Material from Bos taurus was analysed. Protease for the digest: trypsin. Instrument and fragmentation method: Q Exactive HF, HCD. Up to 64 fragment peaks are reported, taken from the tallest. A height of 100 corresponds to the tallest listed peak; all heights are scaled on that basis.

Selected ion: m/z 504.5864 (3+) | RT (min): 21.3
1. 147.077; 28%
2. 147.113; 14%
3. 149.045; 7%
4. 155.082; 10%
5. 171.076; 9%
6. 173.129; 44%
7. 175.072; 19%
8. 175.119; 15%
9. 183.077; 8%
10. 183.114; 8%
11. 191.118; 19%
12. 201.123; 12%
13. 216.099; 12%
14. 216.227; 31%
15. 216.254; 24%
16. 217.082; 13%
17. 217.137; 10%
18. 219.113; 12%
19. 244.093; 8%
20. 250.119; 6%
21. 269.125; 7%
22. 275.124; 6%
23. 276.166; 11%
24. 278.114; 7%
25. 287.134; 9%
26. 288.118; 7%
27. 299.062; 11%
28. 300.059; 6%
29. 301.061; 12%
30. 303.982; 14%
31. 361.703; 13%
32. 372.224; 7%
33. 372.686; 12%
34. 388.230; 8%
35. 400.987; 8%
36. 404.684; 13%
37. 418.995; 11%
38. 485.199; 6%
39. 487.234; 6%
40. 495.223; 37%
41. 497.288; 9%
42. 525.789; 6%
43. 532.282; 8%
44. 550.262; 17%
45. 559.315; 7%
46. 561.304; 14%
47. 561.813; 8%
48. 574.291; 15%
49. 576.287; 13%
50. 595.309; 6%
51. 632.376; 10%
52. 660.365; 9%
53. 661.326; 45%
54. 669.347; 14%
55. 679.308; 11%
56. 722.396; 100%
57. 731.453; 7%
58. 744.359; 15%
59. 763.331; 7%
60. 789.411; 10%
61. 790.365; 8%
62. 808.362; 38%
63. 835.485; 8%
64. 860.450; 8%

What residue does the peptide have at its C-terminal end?
Lysine, K.

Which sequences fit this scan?
#1 SSSEATNIPQHNVK	99%

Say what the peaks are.
722.396 is y6 | 147.077 is a2 | 175.072 is b2 | 561.304 is y10²⁺ | 669.347 is y12²⁺ | 147.113 is y1 | 576.287 is int. PQHNV | 361.703 is y6²⁺ | 497.288 is y4 | 287.134 is int. ATN | 790.365 is b8 | 835.485 is y7 | 244.093 is b3-H2O | 288.118 is int. SEA | 269.125 is int. ATN-H2O | 525.789 is y9²⁺

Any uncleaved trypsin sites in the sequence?
No.

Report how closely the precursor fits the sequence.
m/z (calc) = 504.5865; error = -0.1 ppm.

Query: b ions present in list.
b2 and b8.